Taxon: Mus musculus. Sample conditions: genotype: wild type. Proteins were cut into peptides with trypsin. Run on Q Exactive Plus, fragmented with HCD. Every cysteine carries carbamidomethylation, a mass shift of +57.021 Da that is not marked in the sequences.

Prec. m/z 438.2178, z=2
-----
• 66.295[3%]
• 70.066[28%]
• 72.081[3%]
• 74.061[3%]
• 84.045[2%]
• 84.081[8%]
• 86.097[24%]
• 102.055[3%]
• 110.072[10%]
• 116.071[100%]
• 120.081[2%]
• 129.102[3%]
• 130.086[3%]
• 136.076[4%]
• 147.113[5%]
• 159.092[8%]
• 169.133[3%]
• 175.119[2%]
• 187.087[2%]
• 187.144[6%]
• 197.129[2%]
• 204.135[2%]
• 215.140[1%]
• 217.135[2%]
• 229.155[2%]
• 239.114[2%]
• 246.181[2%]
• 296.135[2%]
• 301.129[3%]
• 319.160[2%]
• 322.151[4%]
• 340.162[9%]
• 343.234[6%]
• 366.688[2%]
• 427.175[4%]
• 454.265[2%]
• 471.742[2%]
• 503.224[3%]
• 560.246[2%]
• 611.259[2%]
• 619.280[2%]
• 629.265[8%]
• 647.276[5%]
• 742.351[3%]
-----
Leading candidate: TTHYGSLP
Match probability: 0.98
Also possible: -
Mods: none
Elemental formula: C39H58N10O13
Error: +2.9 ppm
Bonds covered: 5 of 7
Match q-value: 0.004
Protein match: Myelin basic protein (Mbp, P04370)
Peptide ends: one end was not made by the enzyme
Order taken from the database: T1-H3
Annotation:
immonium P	70.066
a1	74.061
immonium L/I	86.097
immonium H	110.072
y1	116.071
immonium Y	136.076
y2	229.155
int. TH	239.114
int. HY	301.129
b3-H2O	322.151
b3	340.162
b4	503.224
b5	560.246
a6	619.280
b6-H2O	629.265
b6	647.276
b7-H2O	742.351